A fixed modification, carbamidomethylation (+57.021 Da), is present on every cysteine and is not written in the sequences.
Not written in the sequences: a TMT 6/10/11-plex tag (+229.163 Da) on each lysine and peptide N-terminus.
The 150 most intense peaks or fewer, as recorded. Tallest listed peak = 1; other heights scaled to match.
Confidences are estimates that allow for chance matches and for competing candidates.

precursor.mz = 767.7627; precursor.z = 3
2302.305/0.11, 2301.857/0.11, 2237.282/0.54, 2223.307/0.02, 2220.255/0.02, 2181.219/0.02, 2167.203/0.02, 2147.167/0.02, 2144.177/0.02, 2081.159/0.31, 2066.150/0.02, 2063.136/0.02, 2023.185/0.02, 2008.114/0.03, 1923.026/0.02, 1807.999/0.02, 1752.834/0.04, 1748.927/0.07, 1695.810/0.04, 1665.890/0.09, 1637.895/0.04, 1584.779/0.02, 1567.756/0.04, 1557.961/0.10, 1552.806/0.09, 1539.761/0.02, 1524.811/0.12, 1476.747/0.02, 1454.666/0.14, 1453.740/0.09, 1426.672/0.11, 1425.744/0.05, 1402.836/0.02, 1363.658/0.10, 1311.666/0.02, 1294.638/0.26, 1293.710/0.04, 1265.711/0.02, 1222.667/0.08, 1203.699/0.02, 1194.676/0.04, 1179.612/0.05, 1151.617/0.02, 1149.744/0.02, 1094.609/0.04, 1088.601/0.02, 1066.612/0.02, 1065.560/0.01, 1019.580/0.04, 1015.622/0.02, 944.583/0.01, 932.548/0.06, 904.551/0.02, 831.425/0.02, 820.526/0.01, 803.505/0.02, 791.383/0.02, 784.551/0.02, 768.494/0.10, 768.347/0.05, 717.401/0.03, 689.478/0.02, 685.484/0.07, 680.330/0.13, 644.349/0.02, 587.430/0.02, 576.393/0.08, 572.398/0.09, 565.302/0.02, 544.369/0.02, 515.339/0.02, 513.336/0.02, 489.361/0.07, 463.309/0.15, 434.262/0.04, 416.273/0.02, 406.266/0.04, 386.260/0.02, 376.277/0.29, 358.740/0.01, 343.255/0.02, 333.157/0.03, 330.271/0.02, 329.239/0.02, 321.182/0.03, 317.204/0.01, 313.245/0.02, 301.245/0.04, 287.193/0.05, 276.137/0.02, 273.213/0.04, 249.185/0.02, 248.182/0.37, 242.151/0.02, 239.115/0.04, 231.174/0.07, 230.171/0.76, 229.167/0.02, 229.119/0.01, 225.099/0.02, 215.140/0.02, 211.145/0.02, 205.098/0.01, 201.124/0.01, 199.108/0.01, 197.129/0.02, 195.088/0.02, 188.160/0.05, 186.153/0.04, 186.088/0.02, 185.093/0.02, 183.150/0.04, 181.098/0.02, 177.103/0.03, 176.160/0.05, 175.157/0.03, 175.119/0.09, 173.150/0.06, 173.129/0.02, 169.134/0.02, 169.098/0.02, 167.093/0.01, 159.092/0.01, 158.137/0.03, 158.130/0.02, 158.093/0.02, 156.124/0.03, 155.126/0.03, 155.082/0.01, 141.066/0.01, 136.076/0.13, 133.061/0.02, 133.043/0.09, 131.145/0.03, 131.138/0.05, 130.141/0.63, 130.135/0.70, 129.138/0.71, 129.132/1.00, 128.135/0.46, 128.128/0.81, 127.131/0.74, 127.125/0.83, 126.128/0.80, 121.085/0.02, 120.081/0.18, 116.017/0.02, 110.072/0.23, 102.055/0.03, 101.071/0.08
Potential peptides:
#1 GFMDGKQACVLM[Oxidation]IK (0.99)
Mods: oxidation on M12
Elemental formula: C93[13C]12H176N21[15N]3O26S3
Monoisotopic mass: 2300.2663 Da
Error: -0.0 ppm
Intensity explained: 66%
Species: Homo sapiens
Ions assigned:
376.277	y1
489.361	y2
287.193	b1
434.262	b2
565.302	b3
680.330	b4
1094.609	b6
1222.667	b7
1293.710	b8
1453.740	b9
1552.806	b10
1665.890	b11
572.398	y3-CH4SO
685.484	y4-CH4SO
784.551	y5-CH4SO
944.583	y6-CH4SO
1015.622	y7-CH4SO
1557.961	y10-CH4SO
1748.927	b12-CH4SO
406.266	a2
1066.612	a6
1194.676	a7
1265.711	a8
1425.744	a9
1524.811	a10
1637.895	a11
101.071	immonium Q
120.081	immonium F
133.043	immonium C(cam)
230.171	cleaved tag
126.128	reporter ion
127.125	reporter ion
127.131	reporter ion
128.128	reporter ion
128.135	reporter ion
129.132	reporter ion
129.138	reporter ion
130.135	reporter ion
130.141	reporter ion
131.138	reporter ion
131.145	reporter ion
121.085	immonium F isotope
231.174	cleaved tag isotope

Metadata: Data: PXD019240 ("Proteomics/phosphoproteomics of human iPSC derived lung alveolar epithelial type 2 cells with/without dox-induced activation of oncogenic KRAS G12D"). Source species: Homo sapiens. Recorded for this sample: strain: iPSC line with NKX2-1 GFP and SFTPC tdTomato reporters; material: iPSC-derived alveolar epithelial type 2 cells; genotype: doxycycline-inducible KRAS G12D in AAVS1; extract: whole proteome; tmt mix: doxycycline vs vehicle. Peptides were produced with trypsin as the protease. Note that the instrument was Q Exactive HF-X. Fragment m/z values are singly charged equivalents where a charge could be assigned, and as recorded otherwise.